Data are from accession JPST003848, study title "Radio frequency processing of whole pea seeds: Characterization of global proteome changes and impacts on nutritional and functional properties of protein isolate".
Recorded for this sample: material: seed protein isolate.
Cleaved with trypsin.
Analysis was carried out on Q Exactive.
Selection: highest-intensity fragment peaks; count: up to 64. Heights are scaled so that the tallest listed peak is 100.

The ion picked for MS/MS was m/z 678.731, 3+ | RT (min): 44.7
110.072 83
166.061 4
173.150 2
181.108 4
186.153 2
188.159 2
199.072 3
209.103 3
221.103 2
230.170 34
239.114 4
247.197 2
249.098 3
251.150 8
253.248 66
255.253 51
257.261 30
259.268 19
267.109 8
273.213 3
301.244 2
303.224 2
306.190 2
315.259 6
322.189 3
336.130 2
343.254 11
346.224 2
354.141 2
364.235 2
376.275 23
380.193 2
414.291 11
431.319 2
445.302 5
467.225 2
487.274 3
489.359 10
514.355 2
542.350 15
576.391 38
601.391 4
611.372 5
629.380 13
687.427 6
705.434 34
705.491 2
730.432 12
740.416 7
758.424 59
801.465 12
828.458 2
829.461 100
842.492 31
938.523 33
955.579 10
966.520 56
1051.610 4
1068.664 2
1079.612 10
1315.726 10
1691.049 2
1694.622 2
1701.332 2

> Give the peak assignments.
y1 = 376.275 | y2 = 489.359 | y3 = 576.391 | y4 = 705.434 | y5 = 842.492 | y6 = 955.579 | y7 = 1068.664 | b1 = 343.254 | b2 = 414.291 | b3 = 542.350 | b4 = 629.380 | b5 = 758.424 | b6 = 829.461 | b7 = 966.520 | b8 = 1079.612 | y4-H2O = 687.427 | b4-H2O = 611.372 | b5-H2O = 740.416 | a1 = 315.259 | a3 = 514.355 | a5 = 730.432 | a6 = 801.465 | a7 = 938.523 | a8 = 1051.610 | internal-AH-CO = 181.108 | internal-AH = 209.103 | internal-HE-CO = 239.114 | internal-HE-H2O = 249.098 | internal-HI = 251.150 | internal-HE = 267.109 | internal-AHI = 322.189 | internal-HES-H2O = 336.130 | internal-HES = 354.141 | internal-HII = 364.235 | internal-IHE = 380.193 | internal-IHES = 467.225 | imm(H) = 110.072 | intact tag = 230.170

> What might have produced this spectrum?
[TMT6plex]-LAQSEAHIIHESLK[TMT6plex] (prob. 0.99)

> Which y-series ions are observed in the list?
y1, y2, y3, y4, y5, y6 and y7.

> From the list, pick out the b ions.
b1, b2, b3, b4, b5, b6, b7 and b8.

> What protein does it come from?
Annexin (KIW84_056064, A0A9D4WX61, Pisum sativum), residues 166 to 179.

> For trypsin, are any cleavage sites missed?
Zero.